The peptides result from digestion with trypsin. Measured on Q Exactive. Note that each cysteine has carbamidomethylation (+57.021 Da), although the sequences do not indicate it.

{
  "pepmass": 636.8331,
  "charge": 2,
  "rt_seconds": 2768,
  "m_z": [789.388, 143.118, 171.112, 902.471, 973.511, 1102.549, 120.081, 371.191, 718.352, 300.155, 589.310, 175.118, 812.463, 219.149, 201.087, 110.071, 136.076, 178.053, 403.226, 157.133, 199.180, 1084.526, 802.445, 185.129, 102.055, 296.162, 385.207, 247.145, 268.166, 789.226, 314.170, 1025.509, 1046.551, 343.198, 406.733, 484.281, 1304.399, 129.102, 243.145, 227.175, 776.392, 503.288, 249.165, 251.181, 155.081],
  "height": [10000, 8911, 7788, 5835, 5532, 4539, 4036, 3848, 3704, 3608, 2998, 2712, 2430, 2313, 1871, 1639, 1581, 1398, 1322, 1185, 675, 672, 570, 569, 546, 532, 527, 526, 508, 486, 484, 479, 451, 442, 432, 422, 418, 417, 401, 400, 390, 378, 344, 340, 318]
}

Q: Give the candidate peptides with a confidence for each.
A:
- AVEAIAEWVER 99%

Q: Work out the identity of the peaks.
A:
  102.06 E immonium
  143.12 a_2
  157.13 internal-AI-CO
  171.11 b_2
  175.12 y_1
  185.13 internal-AI
  201.09 internal-EA
  296.16 internal-EAI-H2O
  300.16 b_3
  314.17 internal-EAI
  343.20 a_4
  371.19 b_4
  385.21 internal-EAIA
  403.23 y_3
  484.28 b_5
  589.31 y_4
  718.35 y_5
  789.39 y_6
  902.47 y_7
  973.51 y_8
  1102.55 y_9

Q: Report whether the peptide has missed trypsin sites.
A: No.

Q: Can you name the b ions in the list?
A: b2, b3, b4 and b5.

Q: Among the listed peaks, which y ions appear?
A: y1, y3, y4, y5, y6, y7, y8 and y9.

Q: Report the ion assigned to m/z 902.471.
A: Ion: y_7. m/z: 902.471. Corresponds to the last 7 residues (IAEWVER), charge 1+.